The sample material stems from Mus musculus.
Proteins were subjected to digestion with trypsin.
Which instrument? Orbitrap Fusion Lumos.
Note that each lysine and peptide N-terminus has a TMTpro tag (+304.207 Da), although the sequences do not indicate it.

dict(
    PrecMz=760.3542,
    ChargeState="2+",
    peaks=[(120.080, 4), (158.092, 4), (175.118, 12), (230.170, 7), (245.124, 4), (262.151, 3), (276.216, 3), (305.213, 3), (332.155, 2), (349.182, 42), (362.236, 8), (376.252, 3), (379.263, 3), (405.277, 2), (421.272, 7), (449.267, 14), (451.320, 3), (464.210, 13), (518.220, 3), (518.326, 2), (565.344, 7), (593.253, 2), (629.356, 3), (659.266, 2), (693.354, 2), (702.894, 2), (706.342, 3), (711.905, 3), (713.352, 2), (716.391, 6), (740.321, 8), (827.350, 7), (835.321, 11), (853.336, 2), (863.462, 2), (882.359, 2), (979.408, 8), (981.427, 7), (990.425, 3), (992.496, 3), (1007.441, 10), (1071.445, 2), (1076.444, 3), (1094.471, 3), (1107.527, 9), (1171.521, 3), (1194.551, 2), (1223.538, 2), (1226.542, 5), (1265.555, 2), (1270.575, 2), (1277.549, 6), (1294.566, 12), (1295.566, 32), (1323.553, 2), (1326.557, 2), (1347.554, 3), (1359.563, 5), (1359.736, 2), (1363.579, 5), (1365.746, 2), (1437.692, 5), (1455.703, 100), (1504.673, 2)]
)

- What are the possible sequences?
  GSPM[+15.9949]SFEDSSR (99%)

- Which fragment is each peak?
  349.182	y3
449.267	b2
464.210	y4
175.118	y1
1007.441	y9-CH4SO
1107.527	b8-CH4SO
740.321	y6
362.236	b1
421.272	a2
827.350	y7
716.391	b5-CH4SO
120.080	Imm-F
158.092	y1-NH3
245.124	y2-NH3
629.356	b4-CH4SO
262.151	y2
1094.471	y10-CH4SO
305.213	tag ion
1171.521	b8
992.496	b7-CH4SO
332.155	y3-NH3
863.462	b6-CH4SO
593.253	y5
693.354	b4
1071.445	y9
518.326	a3
1194.551	b9-CH4SO